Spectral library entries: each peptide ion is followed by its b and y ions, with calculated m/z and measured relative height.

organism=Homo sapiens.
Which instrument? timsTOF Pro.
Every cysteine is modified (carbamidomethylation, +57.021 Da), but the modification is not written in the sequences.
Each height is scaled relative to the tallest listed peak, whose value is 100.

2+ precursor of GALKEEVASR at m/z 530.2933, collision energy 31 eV
242.150	35	b3+
333.188	51	y3+
432.257	49	y4+
499.287	11	b5+
561.299	58	y5+
690.342	100	y6+
727.398	22	b7+
798.436	21	b8+
818.437	49	y7+
931.521	29	y8+

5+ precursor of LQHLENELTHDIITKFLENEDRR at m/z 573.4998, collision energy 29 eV
345.170	89	y5++
539.767	82	y8++
654.339	42	y10++
665.823	93	b11++
722.365	92	b12++
818.375	92	y6+
824.936	83	y13++
893.466	100	y14++
943.990	67	y15++
1078.528	30	y8+

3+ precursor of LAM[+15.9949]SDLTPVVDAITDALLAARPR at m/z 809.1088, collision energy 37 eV
332.164	22	b3+
419.196	27	b4+
434.280	34	y8++
499.310	40	y4+
534.223	17	b5+
634.378	39	y12++
647.307	23	b6+
748.355	24	b7+
839.486	42	y16++
890.010	22	y17++
1004.065	100	y19++
1047.581	37	y20++

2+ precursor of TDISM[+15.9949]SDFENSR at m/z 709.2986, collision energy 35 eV
330.166	36	b3+
376.194	33	y3+
505.237	33	y4+
564.233	100	b5+
651.265	15	b6+
652.305	33	y5+
766.292	39	b7+
767.332	25	y6+
854.364	33	y7+
1001.399	39	y8+
1088.431	47	y9+
1201.515	43	y10+

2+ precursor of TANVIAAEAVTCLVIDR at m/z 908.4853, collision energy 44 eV
287.135	85	b3+
386.203	89	b4+
403.230	51	y3+
499.287	76	b5+
502.298	48	y4+
570.325	88	b6+
615.382	57	y5+
775.413	72	y6+
841.441	100	b9+
876.461	93	y7+
940.510	99	b10+
975.529	20	y8+
1046.566	56	y9+
1175.609	33	y10+
1246.646	19	y11+
1317.683	39	y12+